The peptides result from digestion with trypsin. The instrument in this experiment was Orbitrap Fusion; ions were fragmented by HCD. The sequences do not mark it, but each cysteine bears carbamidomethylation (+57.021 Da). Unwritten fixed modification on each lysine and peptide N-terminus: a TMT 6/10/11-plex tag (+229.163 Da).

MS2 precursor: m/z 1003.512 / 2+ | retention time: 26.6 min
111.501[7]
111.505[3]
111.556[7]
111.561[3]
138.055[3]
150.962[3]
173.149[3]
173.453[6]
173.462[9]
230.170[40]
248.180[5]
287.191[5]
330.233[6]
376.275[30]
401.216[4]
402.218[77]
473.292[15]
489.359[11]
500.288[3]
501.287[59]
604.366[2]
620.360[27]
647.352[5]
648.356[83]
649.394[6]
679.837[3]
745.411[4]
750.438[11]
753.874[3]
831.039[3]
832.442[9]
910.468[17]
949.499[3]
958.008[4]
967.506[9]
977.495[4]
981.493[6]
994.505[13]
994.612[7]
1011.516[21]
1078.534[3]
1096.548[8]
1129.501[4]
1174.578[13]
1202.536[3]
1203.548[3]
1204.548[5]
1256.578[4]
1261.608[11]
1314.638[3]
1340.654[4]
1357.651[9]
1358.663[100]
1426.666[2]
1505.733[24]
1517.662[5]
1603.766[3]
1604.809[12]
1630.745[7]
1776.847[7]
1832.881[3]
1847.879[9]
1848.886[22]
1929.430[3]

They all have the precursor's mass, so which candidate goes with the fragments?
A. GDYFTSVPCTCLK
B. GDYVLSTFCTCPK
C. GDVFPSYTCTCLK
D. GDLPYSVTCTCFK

C, which is GDVFPSYTCTCLK.

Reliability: 99%
Peak identities: 230.170 is cleaved tag; 287.191 is b1+; 376.275 is y1+; 402.218 is b2+; 473.292 is a3+; 489.359 is y2+; 501.287 is b3+; 620.360 is a4+; 648.356 is b4+; 649.394 is y3+; 679.837 is y9++; 745.411 is b5+; 750.438 is y4+; 832.442 is b6+; 910.468 is y5+; 977.495 is b7-H2O+; 994.505 is p-H2O++; 1011.516 is y6+; 1078.534 is b8-H2O+; 1096.548 is b8+; 1174.578 is y7+; 1256.578 is b9+; 1261.608 is y8+; 1340.654 is y9-H2O+; 1358.663 is y9+; 1505.733 is y10+; 1517.662 is b11+; 1604.809 is y11+; 1630.745 is b12+